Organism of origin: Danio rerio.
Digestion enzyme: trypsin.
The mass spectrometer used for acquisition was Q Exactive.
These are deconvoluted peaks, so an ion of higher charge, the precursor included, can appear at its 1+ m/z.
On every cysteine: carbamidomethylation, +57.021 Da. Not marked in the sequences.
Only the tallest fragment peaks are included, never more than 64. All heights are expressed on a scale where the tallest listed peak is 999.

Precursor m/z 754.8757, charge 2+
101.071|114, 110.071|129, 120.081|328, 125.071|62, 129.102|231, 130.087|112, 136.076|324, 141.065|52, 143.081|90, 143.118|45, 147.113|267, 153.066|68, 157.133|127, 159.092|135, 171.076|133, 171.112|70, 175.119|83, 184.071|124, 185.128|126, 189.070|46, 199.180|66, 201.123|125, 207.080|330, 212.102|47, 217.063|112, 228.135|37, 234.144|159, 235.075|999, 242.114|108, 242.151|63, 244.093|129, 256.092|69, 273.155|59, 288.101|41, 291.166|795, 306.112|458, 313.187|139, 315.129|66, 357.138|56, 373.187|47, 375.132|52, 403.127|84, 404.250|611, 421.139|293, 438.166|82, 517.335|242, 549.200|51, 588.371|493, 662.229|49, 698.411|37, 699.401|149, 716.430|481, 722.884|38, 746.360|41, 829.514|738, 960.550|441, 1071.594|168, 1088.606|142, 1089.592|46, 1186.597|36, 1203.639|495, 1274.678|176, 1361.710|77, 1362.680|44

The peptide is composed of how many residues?
Residues: 14.

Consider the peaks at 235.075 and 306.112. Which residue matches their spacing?
Peak-to-peak difference 71.037; matches alanine (A), residue mass 71.037.

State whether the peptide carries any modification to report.
Affirmative: oxidation on M1.

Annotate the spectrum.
{"Imm-Q": 101.07, "y1-18": 129.10, "y1-17": 130.09, "int. LG-28": 143.12, "y1": 147.11, "int. AL-28": 157.13, "b2-64": 171.08, "int. LG": 171.11, "int. AL": 185.13, "a2": 207.08, "b2-18": 217.06, "y2": 234.14, "b2": 235.08, "b3-64": 242.11, "int. LQ": 242.15, "int. DQ": 244.09, "y3-18": 273.16, "b3-18": 288.10, "y3": 291.17, "b3": 306.11, "int. LQA": 313.19, "int. ADQ": 315.13, "b4-64": 357.14, "int. QML": 373.19, "int. DQM": 375.13, "b4-18": 403.13, "y4": 404.25, "b4": 421.14, "y5": 517.34, "b5": 549.20, "y6": 588.37, "b6-18": 662.23, "y7-17": 699.40, "y7": 716.43, "p-17^2+": 746.36, "y8": 829.51, "y9": 960.55, "y10-17": 1071.59, "y10": 1088.61, "y11": 1203.64, "y12": 1274.68, "y13": 1361.71}

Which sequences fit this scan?
M(ox)SADQMLQALLGSK, confident, 99%

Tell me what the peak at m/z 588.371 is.
The peak at m/z 588.371 is y6: the last 6 residues (ALLGSK), charge 1+.